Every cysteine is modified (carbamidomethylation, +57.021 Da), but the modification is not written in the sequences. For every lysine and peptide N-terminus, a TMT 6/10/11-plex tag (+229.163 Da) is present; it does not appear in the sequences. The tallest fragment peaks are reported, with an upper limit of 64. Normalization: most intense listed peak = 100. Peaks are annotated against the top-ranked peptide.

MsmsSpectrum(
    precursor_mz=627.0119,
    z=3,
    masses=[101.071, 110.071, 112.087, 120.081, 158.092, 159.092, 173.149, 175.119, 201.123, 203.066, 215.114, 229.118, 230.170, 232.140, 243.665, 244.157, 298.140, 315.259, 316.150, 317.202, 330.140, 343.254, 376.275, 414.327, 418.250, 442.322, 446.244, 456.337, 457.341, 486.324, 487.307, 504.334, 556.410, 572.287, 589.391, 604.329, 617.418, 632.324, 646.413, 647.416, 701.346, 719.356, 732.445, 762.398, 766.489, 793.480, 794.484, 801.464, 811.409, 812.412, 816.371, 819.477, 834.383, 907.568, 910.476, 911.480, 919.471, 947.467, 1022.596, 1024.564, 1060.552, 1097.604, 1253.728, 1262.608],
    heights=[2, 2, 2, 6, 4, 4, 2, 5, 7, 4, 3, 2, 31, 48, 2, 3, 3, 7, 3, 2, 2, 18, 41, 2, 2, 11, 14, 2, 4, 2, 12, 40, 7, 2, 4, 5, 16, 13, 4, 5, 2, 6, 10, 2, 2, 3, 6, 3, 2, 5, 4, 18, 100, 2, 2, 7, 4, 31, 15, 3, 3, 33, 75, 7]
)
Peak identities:
* 101.071 = Imm-Q
* 159.092 = Imm-W
* 201.123 = LS internal
* 203.066 = SD internal
* 229.118 = DL internal
* 230.170 = whole tag
* 244.157 = y2-NH3++
* 298.140 = SDL-H2O internal
* 316.150 = SDL internal
* 317.202 = b1
* 376.275 = y1
* 418.250 = a2
* 446.244 = b2
* 486.324 = y2-H2O
* 487.307 = y2-NH3
* 504.334 = y2
* 604.329 = a3
* 617.418 = y3
* 632.324 = b3
* 701.346 = b4-H2O
* 719.356 = b4
* 732.445 = y4
* 801.464 = y5-H2O
* 816.371 = b5-H2O
* 819.477 = y5
* 834.383 = b5
* 919.471 = a6
* 947.467 = b6
* 1060.552 = b7
* 1262.608 = b9
What it could be:
* SEWSDLLSDLQK 0.99
Mods: only the fixed ones | Chemical formula: C78[13C]8H137N17[15N]2O27 | Theoretical neutral mass: 1878.0140 Da | Bond coverage: 11 of 11 | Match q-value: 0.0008 | Source protein: ATP-dependent 6-phosphofructokinase, muscle type (PFKM, P08237) | Residues: 130-141 | Protein's organism: Homo sapiens | Precursor neutral mass: 1878.014 Da | Order not shown by the fragments: none

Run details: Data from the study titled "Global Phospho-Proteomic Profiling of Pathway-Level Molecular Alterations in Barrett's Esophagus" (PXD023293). This sample is of Homo sapiens origin. Recorded for this sample: material: esophageal biopsy; multiplexed: Barrett's esophagus, paired adjacent normal and non-Barrett's control biopsies. The protein sample was treated with trypsin for digestion. The data come from Q Exactive HF-X. Processing: isotope clusters collapsed and converted to charge 1; other peaks left as measured.